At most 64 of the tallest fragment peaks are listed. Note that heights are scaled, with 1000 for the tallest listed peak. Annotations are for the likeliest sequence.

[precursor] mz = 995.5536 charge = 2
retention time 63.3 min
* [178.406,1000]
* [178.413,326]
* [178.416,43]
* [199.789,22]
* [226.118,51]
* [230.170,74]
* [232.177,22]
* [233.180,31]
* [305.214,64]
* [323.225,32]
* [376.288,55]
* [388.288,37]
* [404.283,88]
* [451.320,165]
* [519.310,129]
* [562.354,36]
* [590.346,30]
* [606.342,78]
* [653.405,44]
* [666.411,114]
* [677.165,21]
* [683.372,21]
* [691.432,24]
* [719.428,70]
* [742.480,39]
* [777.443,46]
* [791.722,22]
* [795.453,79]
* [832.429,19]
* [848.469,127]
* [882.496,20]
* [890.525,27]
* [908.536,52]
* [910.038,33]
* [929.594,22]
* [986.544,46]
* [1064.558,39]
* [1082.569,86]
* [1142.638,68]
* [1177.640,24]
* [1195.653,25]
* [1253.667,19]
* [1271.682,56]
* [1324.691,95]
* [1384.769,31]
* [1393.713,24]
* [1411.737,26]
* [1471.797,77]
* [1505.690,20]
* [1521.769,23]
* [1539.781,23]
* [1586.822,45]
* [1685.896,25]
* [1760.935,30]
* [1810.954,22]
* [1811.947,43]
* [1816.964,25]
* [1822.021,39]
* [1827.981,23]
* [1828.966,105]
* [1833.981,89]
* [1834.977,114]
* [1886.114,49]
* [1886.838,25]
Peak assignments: y_1 at 451.320 | y_3 at 666.411 | y_4 at 795.453 | y_5 at 908.536 | y_7 at 1142.638 | y_8 at 1271.682 | y_9 at 1384.769 | y_10 at 1471.797 | y_11 at 1586.822 | b_1 at 404.283 | b_2 at 519.310 | b_3 at 606.342 | b_4 at 719.428 | b_5 at 848.469 | b_7 at 1082.569 | b_8 at 1195.653 | b_9 at 1324.691 | b_10 at 1411.737 | b_11 at 1539.781 | y_2-NH3 at 562.354 | y_4-H2O at 777.443 | y_5-H2O at 890.525 | y_8-H2O at 1253.667 | b_7-H2O at 1064.558 | b_8-H2O at 1177.640 | b_10-H2O at 1393.713 | b_11-H2O at 1521.769 | a_1 at 376.288 | a_4 at 691.432 | precursor-H2O^2 at 986.544 | cleaved tag at 305.214
Sequence: [TMTpro]-VDSLEFSLESQK[TMTpro]
Confidence: firm
Molecular formula: C76[13C]14H146N16[15N]4O29
Precursor error: +0.5 ppm
Explained intensity: 42%
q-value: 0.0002
Protein match: Centromere protein F (CENPF, P49454)
Taxon: Homo sapiens
Observed mass: 1989.093 Da

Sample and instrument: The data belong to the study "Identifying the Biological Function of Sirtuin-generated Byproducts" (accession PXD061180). Sample: Homo sapiens. Sample details: strain: HCT116; material: cell lysate; extract: soluble fraction after 48-58 °C heat gradient; multiplexed treatments: water control, O-acetyl-ADP-ribose, ADP-ribose, nicotinamide, NAD, AMP (1 mM each). The protein sample was treated with trypsin for digestion. Fragmentation was carried out by HCD, with Orbitrap Fusion Lumos as the instrument.